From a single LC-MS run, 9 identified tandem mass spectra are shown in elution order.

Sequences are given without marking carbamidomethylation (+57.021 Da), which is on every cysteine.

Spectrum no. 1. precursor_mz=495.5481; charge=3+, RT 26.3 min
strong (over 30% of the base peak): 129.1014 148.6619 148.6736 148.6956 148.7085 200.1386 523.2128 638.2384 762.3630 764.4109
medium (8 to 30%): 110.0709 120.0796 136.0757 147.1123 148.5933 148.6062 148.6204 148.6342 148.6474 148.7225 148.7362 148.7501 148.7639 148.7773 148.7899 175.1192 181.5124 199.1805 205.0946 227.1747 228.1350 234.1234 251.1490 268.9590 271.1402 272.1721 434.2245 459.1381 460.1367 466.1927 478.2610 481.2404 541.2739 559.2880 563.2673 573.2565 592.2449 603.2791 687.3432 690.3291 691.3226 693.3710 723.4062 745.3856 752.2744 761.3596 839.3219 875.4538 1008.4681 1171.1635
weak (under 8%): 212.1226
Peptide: AKIDMSSNN(deam)GCMR (confidence 99%)
Interpreted peaks:
- 175.1192: y1
- 200.1386: b2
- 271.1402: b5-H2O++
- 466.1927: y3
- 523.2128: y4
- 541.2739: b5-H2O
- 559.2880: b5
- 638.2384: y5
- 752.2744: y6
- 839.3219: y7

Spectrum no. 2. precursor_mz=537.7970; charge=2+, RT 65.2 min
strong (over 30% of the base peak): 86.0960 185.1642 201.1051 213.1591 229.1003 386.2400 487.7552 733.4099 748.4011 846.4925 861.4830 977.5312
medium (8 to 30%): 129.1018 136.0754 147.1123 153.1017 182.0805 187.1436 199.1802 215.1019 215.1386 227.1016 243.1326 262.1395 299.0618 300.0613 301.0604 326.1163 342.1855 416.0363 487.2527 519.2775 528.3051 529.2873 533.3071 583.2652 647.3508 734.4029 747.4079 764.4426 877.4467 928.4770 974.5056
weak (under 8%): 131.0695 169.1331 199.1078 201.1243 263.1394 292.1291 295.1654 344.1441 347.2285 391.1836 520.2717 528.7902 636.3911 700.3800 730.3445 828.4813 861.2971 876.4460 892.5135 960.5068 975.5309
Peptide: PMLTIKEDK (confidence 99%)
Interpreted peaks:
- 86.0960: imm. L/I
- 129.1018: y1-H2O
- 147.1123: y1
- 201.1051: a2
- 229.1003: b2
- 262.1395: y2
- 342.1855: b3
- 391.1836: y3
- 519.2775: y4
- 528.7902: precursor-H2O++
- 529.2873: precursor-NH3++
- 733.4099: y6
- 828.4813: y7-H2O
- 846.4925: y7
- 928.4770: b8
- 960.5068: y8-NH3
- 977.5312: y8

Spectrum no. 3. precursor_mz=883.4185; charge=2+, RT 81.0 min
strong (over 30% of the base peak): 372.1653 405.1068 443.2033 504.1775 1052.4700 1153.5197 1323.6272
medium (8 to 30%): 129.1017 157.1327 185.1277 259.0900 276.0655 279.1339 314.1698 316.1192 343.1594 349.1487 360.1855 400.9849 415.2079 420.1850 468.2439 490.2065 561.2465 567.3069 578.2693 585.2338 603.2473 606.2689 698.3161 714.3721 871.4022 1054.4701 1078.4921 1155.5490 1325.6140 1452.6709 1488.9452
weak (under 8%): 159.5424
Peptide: ALEEGLTPQEICDKY (confidence 99%)
Interpreted peaks:
- 157.1327: a2
- 185.1277: b2
- 314.1698: b3
- 468.2439: PQEI internal
- 585.2338: y4
- 698.3161: y5
- 714.3721: b7
- 1052.4700: y8
- 1153.5197: y9
- 1323.6272: y11
- 1452.6709: y12

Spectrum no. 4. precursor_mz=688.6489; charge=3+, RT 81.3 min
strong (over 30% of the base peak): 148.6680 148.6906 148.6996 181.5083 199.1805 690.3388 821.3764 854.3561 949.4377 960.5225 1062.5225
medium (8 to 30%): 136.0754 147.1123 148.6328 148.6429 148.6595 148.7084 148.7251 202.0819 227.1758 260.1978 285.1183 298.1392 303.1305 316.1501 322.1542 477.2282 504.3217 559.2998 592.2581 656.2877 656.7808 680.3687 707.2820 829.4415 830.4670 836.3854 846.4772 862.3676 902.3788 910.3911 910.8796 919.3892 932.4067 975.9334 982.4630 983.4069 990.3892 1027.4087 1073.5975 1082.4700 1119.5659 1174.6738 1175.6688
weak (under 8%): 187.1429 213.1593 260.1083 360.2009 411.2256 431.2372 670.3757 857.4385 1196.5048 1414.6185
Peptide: ILNN(deam)GHAFNVEFDDSQDK (confidence 90%)
Interpreted peaks:
- 147.1123: y1
- 199.1805: a2
- 227.1758: b2
- 477.2282: y4
- 592.2581: y5
- 707.2820: y6
- 854.3561: y7
- 862.3676: y15++
- 910.3911: y16-H2O++
- 910.8796: y16-NH3++
- 919.3892: y16++
- 975.9334: y17++
- 982.4630: b9
- 983.4069: y8
- 1082.4700: y9
- 1196.5048: y10
- 1414.6185: y12

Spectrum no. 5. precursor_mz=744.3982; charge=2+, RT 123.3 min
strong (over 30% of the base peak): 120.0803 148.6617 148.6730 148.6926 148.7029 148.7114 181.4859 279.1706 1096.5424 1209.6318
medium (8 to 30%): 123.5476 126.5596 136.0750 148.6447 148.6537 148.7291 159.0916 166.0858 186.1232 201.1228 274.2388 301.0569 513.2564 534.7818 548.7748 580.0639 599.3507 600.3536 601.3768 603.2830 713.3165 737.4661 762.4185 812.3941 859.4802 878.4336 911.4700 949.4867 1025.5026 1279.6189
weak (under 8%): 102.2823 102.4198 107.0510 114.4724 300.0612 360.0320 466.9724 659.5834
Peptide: FAEVEHVVNAILF (confidence 99%)
Interpreted peaks:
- 120.0803: imm. F
- 166.0858: y1
- 279.1706: y2
- 513.2564: b9++
- 548.7748: b10++
- 713.3165: b6
- 812.3941: b7
- 911.4700: b8
- 1025.5026: b9
- 1096.5424: b10
- 1209.6318: b11

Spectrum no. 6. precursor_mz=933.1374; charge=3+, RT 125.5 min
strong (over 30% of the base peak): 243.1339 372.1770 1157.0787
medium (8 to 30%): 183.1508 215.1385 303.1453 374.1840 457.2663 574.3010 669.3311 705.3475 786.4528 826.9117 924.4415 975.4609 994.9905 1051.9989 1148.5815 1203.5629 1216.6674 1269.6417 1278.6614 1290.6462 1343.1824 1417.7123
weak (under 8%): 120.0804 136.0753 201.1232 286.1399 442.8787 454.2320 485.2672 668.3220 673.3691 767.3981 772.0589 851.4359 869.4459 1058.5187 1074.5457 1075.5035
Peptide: IEEIPLDQVDIDKENEMLVTVAHF (confidence 90%)
Interpreted peaks:
- 120.0804: imm. F
- 201.1232: VT internal
- 215.1385: a2
- 243.1339: b2
- 303.1453: y2
- 372.1770: b3
- 374.1840: y3
- 454.2320: PLDQ internal
- 457.2663: a4
- 485.2672: b4
- 574.3010: y5
- 668.3220: PLDQVD internal
- 673.3691: y6
- 786.4528: y7
- 1051.9989: y18++
- 1157.0787: y20++
- 1269.6417: y22-NH3++
- 1417.7123: y12

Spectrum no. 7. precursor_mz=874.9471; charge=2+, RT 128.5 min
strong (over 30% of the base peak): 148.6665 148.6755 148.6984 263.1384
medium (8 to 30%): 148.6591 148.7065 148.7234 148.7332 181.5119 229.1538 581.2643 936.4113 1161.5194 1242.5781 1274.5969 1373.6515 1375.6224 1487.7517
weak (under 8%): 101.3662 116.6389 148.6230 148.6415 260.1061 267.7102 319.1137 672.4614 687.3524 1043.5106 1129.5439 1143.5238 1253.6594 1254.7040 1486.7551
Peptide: EWVDKYDPGALVIPF (confidence 85%)
Interpreted peaks:
- 263.1384: y2
- 581.2643: b10++
- 936.4113: b7
- 1143.5238: b10-H2O
- 1161.5194: b10
- 1274.5969: b11
- 1373.6515: b12
- 1486.7551: b13
- 1487.7517: b13 M+1

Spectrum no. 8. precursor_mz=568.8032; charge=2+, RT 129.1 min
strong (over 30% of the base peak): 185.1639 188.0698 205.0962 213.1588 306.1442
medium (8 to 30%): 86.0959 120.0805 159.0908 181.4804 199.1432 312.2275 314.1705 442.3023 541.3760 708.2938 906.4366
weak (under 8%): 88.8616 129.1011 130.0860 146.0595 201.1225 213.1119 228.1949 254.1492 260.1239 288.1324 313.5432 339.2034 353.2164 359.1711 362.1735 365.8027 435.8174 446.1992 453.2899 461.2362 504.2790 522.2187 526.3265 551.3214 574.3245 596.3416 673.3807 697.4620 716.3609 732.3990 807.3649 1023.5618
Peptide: LVVVDFSATW (confidence 99%)
Interpreted peaks:
- 86.0959: imm. L/I
- 120.0805: imm. F
- 159.0908: imm. W
- 185.1639: a2
- 199.1432: VV internal
- 205.0962: y1
- 213.1588: b2
- 260.1239: SAT internal
- 288.1324: y2-H2O
- 306.1442: y2
- 312.2275: b3
- 314.1705: VVD internal
- 359.1711: y3-H2O
- 446.1992: y4-H2O
- 461.2362: VVDF internal
- 526.3265: b5
- 708.2938: y6-H2O
- 807.3649: y7-H2O
- 906.4366: y8-H2O

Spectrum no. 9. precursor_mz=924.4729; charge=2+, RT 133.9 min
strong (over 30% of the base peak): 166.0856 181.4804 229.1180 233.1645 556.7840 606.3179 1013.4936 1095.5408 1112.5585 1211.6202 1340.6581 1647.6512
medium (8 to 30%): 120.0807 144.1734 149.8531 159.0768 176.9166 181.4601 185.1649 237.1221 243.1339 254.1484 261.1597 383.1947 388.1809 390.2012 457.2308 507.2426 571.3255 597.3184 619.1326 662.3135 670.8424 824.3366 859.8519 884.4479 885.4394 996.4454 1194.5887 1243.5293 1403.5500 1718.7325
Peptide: VSNSPSQAIEVVELASAF (confidence 90%)
Interpreted peaks:
- 120.0807: imm. F
- 166.0856: y1
- 237.1221: y2
- 388.1809: b4
- 457.2308: EVVE internal
- 884.4479: b9
- 996.4454: b10-NH3
- 1013.4936: b10
- 1095.5408: b11-NH3
- 1112.5585: b11
- 1194.5887: b12-NH3
- 1211.6202: b12
- 1340.6581: b13

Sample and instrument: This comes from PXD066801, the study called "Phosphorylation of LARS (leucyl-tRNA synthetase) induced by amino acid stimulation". The material is from Homo sapiens. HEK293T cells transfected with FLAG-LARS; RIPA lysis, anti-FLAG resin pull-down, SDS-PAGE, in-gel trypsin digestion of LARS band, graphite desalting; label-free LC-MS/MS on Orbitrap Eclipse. The protease here was trypsin. Spectra were acquired on Orbitrap Eclipse.